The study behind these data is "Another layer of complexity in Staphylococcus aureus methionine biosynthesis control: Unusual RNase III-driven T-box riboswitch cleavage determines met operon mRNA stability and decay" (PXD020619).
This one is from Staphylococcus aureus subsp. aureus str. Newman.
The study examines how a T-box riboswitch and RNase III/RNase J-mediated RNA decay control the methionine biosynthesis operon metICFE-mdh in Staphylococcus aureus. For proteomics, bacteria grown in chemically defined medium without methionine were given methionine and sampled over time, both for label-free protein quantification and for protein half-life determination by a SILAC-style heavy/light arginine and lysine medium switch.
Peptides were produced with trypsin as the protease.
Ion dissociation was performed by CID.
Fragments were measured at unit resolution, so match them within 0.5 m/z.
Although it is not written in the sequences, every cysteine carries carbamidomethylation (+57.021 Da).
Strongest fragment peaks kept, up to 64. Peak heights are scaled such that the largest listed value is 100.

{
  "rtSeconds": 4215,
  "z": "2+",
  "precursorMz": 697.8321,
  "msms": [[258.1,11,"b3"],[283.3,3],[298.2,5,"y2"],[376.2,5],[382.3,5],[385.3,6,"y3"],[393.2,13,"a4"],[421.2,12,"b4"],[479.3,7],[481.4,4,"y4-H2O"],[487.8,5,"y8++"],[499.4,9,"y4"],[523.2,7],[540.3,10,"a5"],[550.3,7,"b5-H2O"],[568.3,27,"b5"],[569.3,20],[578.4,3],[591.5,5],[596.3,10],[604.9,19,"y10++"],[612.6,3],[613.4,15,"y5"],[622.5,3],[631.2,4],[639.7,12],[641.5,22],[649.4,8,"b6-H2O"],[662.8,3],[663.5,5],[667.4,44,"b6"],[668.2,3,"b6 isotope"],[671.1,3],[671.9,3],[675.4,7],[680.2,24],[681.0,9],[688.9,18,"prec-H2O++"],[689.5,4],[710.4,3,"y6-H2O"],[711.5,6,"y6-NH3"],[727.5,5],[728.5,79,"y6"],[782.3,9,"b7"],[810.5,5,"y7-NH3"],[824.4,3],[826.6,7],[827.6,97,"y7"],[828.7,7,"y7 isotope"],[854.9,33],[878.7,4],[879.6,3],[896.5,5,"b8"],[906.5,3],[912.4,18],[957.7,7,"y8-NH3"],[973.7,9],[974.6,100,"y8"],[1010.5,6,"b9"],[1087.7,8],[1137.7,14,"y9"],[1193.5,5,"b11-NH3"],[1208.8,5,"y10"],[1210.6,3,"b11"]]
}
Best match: GEAYFVDNNSLR[+10.0083]
How sure: 99%
Competing matches: none
Formula: C54[13C]6H89N13[15N]4O21
Monoisotopic mass: 1393.6502 Da
Share of listed intensity explained: 69%
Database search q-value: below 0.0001
Precursor neutral mass: 1393.650 Da
Order not fixed by the main ion series: G1-E2